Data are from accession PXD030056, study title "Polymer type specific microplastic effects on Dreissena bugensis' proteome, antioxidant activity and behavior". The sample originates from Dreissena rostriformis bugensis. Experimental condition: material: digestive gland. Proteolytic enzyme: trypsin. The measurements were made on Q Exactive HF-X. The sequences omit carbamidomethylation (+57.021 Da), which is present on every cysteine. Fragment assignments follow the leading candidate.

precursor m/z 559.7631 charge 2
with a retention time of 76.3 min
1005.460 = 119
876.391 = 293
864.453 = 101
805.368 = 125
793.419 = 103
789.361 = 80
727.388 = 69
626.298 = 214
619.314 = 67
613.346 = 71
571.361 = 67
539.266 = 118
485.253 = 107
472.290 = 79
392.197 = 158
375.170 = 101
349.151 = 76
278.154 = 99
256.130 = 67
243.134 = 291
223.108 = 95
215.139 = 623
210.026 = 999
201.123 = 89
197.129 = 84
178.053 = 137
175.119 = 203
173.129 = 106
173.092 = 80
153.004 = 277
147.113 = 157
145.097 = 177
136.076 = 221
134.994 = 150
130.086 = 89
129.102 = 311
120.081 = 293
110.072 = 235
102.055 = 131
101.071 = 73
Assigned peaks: {"147.113": "y1 +K", "278.154": "y2 +M", "392.197": "y3 +N", "539.266": "y4 +F", "626.298": "y5 +S", "789.361": "y6 +Y", "876.391": "y7 +S", "243.134": "b2 +LE", "129.102": "y1-H2O", "130.086": "y1-NH3", "375.170": "y3-NH3", "215.139": "a2", "349.151": "SFN internal", "102.055": "imm(E)", "120.081": "imm(F)", "136.076": "imm(Y)"}
Match: LESYSFNMK - 0.99
Modifications: none
Molecular formula: C50H75N11O16S
Monoisotopic mass: 1117.5114 Da
Error: +0.2 ppm
Bonds covered: 7 of 8
Termini: one end was not made by the enzyme
Order not shown by the fragments: L1-E2